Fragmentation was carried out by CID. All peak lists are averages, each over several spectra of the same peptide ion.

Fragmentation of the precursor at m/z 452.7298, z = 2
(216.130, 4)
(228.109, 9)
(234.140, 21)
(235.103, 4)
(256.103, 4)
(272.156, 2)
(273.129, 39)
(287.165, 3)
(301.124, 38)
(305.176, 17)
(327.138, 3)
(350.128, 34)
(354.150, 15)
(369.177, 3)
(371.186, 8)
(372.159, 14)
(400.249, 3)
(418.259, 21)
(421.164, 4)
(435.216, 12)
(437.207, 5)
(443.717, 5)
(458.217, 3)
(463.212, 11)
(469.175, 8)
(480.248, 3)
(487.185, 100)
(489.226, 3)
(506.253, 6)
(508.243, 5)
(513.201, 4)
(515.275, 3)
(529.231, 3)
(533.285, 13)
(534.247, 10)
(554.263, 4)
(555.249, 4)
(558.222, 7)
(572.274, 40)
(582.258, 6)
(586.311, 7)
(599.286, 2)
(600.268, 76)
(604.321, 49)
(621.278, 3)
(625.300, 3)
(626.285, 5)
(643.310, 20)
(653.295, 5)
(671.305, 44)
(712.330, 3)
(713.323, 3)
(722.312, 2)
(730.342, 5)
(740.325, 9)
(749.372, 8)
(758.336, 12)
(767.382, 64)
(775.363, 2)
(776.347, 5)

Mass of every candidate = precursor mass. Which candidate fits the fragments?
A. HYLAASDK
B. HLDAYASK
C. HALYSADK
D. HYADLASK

D
Matched ions (b and y): 5 for A, 7 for B, 4 for C and 12 for D.

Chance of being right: 99%
Assignments: 216.130 is y2-H2O; 234.140 is y2; 235.103 is int. YA; 272.156 is int. LAS; 273.129 is a2; 287.165 is y3-H2O; 301.124 is b2; 305.176 is y3; 350.128 is int. YAD; 354.150 is b3-H2O; 371.186 is int. ADLA; 372.159 is b3; 400.249 is y4-H2O; 418.259 is y4; 443.717 is parent-H2O 2+; 463.212 is int. YADL; 469.175 is b4-H2O; 487.185 is b4; 515.275 is y5-H2O; 533.285 is y5; 572.274 is a5; 582.258 is b5-H2O; 586.311 is y6-H2O; 600.268 is b5; 604.321 is y6; 643.310 is a6; 653.295 is b6-H2O; 671.305 is b6; 730.342 is a7; 740.325 is b7-H2O; 749.372 is y7-H2O; 758.336 is b7; 767.382 is y7